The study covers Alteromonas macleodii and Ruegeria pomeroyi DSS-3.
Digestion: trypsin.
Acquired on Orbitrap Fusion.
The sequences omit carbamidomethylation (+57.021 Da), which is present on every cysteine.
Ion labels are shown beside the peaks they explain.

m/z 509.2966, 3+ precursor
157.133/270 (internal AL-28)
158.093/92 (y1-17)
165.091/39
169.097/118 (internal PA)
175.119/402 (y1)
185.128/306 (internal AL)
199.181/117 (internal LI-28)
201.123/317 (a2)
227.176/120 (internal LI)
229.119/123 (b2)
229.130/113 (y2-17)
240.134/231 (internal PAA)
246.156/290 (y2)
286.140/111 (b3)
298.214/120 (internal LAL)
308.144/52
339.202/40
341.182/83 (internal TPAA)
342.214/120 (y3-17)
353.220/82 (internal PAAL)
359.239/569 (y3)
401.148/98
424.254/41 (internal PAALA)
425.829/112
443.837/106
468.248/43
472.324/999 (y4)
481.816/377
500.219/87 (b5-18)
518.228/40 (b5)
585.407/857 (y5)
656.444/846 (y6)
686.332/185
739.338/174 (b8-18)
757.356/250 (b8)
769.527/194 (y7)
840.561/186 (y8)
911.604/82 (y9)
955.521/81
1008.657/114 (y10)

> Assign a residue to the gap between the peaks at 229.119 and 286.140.
The distance between the peaks is 57.021, which fits the residue mass of glycine (G), 57.021.

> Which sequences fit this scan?
VEGMTPAALALILAR [confident]

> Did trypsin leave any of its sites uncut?
Count: 0.